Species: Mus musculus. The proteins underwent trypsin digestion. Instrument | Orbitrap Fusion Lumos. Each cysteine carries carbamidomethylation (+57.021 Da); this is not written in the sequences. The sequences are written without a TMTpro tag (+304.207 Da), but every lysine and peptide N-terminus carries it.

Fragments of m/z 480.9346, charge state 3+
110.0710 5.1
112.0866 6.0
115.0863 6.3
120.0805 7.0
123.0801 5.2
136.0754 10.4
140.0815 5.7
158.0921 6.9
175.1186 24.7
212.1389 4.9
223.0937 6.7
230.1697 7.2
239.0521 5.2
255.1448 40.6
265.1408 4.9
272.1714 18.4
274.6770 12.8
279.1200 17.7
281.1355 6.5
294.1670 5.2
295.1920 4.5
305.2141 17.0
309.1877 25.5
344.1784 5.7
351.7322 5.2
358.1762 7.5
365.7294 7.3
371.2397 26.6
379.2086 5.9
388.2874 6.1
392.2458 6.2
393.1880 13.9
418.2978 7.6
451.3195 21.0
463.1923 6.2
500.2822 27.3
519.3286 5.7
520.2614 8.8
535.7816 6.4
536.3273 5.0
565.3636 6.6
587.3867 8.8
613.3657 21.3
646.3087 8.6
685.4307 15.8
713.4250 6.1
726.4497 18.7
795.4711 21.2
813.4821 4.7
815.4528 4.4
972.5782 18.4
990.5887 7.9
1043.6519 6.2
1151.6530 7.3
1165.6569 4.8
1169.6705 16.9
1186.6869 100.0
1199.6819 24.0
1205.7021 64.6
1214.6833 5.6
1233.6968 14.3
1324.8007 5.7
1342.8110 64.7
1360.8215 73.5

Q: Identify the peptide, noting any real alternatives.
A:
- SRS(+79.97)LLEVPR | 0.98

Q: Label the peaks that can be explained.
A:
ion	m/z
y_1	175.12
y_2	272.17
y_3	371.24
y_4	500.28
y_5	613.37
y_6	726.45
b_1	392.25
b_2^2+	274.68
b_3^2+	358.18
b_6^2+	535.78
y_1-NH3	158.09
y_2-NH3	255.14
y_7-H3PO4	795.47
b_3-H3PO4^2+	309.19
b_4-H3PO4^2+	365.73
b_6-H3PO4	972.58
b_7-H3PO4^2+	536.33
imm R-NH3	112.09
whole tag	305.21

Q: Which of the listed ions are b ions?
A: b1, b2, b3 and b6.